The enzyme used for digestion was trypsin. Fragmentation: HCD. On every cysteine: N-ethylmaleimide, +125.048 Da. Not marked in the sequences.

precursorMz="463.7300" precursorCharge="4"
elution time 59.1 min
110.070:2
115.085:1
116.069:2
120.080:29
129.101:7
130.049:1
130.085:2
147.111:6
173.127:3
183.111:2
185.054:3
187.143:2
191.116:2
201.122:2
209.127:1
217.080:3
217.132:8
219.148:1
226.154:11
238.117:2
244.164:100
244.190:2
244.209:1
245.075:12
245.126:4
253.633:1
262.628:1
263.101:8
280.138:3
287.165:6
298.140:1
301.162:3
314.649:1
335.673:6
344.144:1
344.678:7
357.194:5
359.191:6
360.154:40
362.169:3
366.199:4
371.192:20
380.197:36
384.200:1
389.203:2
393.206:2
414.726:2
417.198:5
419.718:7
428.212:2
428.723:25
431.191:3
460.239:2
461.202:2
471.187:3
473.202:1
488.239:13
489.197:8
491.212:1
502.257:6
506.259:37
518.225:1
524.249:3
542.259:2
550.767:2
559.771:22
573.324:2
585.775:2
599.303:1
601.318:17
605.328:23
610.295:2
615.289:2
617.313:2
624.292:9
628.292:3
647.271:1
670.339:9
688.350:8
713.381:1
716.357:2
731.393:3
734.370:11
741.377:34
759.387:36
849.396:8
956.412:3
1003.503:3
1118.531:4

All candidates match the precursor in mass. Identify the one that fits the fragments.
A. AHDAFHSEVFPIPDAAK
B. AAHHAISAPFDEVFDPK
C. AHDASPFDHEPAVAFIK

B
Counting the matched b and y ions gives 1 for A, 23 for B and 1 for C.

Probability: 99%
Identified fragments: y(1) at 147.111, y(2) at 244.164, y(3) at 359.191, y(4) at 506.259, y(4) 2+ at 253.633, y(5) at 605.328, y(6) at 734.370, y(7) at 849.396, y(15) 4+ at 428.212, b(3) at 280.138, b(4) at 417.198, b(5) at 488.239, b(6) at 601.318, b(6) 2+ at 301.162, b(7) at 688.350, b(7) 2+ at 344.678, b(8) at 759.387, b(8) 2+ at 380.197, b(9) 2+ at 428.723, b(10) at 1003.503, b(10) 2+ at 502.257, b(11) at 1118.531, b(11) 2+ at 559.771, b(12) 2+ at 624.292, y(1)-H2O at 129.101, y(1)-NH3 at 130.085, y(2)-H2O at 226.154, y(6)-H2O at 716.357, b(7)-H2O at 670.339, b(7)-H2O 2+ at 335.673, b(8)-H2O at 741.377, b(8)-H2O 2+ at 371.192, b(9)-H2O 2+ at 419.718, b(11)-H2O 2+ at 550.767, b(12)-H2O 2+ at 615.289, a(2) at 115.085, a(4) at 389.203, a(5) at 460.239, a(6) at 573.324, a(8) at 731.393, internal IS-CO at 173.127, internal IS-H2O at 183.111, internal IS at 201.122, internal DE-CO at 217.080, internal PF-CO at 217.132, internal DE at 245.075, internal PF at 245.126, internal FD at 263.101, internal DEV at 344.144, internal PFD at 360.154, internal VFD at 362.169, internal APFD at 431.191, internal PFDE at 489.197, internal FDEV at 491.212, imm H at 110.070, imm F at 120.080